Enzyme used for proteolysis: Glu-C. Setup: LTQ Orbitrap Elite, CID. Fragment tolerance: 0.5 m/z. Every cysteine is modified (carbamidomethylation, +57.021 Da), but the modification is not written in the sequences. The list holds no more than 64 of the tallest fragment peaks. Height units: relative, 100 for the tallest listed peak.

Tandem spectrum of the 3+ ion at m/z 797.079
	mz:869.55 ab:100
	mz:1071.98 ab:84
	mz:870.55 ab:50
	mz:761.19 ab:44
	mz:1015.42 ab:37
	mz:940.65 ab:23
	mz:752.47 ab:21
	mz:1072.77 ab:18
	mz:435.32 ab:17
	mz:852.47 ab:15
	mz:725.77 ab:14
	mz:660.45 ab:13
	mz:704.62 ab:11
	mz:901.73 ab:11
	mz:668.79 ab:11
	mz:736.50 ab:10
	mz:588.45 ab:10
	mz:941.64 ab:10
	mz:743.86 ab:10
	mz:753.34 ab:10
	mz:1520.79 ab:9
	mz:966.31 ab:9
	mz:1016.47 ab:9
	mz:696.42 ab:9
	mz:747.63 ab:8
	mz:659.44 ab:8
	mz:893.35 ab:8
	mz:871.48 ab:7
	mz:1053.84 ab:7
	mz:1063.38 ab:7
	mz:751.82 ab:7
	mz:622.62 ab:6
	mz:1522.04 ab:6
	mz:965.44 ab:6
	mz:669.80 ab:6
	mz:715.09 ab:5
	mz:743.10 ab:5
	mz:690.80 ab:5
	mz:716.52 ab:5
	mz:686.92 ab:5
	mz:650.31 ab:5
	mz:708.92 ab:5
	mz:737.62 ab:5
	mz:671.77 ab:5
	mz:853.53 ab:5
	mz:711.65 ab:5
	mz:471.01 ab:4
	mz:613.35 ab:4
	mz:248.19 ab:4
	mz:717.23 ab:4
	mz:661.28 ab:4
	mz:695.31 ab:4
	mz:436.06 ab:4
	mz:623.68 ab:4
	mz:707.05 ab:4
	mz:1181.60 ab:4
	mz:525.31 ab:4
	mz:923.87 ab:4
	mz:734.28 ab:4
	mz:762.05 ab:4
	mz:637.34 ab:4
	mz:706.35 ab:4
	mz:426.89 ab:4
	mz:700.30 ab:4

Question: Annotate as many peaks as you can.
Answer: y2 +ND 248.19; y5 +KVI 588.45; y6 +A 659.44; y8 +PL 869.55; y8 2+ 435.32; y9 +A 940.65; y9 2+ 471.01; y10 +L 1053.84; b6 613.35; b7 +S 700.30; b12 2+ 668.79; b13 2+ +L 725.77; b14 +A 1520.79; b14 2+ 761.19; b17 2+ +PLA 901.73; b19 2+ +KV 1015.42; b20 2+ +I 1071.98; y8-NH3 852.47; b5-NH3 525.31; b13-H2O 2+ 716.52; y8-NH3 isotope 853.53; y8 isotope 870.55; y9 isotope 941.64

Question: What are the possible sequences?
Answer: KVISNASCTTNCLAPLAKVIND, high, 99%